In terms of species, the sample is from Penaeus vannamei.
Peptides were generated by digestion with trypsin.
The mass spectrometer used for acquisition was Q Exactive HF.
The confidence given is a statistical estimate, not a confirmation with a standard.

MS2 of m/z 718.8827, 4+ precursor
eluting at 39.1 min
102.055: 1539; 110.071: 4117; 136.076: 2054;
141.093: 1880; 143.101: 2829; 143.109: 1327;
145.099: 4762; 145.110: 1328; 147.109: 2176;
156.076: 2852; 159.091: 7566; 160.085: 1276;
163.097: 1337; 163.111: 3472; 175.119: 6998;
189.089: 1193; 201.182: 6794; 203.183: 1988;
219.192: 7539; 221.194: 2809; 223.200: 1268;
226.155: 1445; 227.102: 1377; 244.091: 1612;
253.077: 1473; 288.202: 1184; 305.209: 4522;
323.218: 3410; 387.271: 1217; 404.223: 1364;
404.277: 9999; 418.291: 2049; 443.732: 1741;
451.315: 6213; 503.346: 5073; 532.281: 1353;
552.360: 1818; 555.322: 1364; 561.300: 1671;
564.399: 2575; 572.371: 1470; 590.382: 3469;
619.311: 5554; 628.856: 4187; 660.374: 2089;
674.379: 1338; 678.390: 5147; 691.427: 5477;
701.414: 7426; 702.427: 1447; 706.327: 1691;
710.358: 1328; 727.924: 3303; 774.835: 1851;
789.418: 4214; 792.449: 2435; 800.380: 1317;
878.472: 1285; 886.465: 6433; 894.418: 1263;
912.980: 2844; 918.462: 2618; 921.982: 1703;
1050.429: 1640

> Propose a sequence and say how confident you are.
[+304.2054]-QK[+304.2054]DEFVVEGNSIEAVSQSAAR, 99%

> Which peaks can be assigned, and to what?
102.055 = imm. E, 175.119 = y1, 305.209 = cleaved tag, 404.223 = y4, 532.281 = y5, 555.322 = b4²⁺, 619.311 = y6, 628.856 = b5²⁺, 678.390 = b6²⁺, 727.924 = b7²⁺, 789.418 = y8, 792.449 = b8²⁺, 912.980 = b11-NH3²⁺, 918.462 = y9

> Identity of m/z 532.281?
The signal at m/z 532.281 corresponds to y5, namely the last 5 residues (QSAAR), charge 1+.

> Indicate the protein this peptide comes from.
Large ribosomal subunit protein uL6 (C7M84_012388, A0A3R7M1R2), residues 141 to 161.

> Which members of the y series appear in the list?
y1, y4, y5, y6, y8 and y9.

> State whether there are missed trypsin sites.
The number of missed sites is 1: after K2.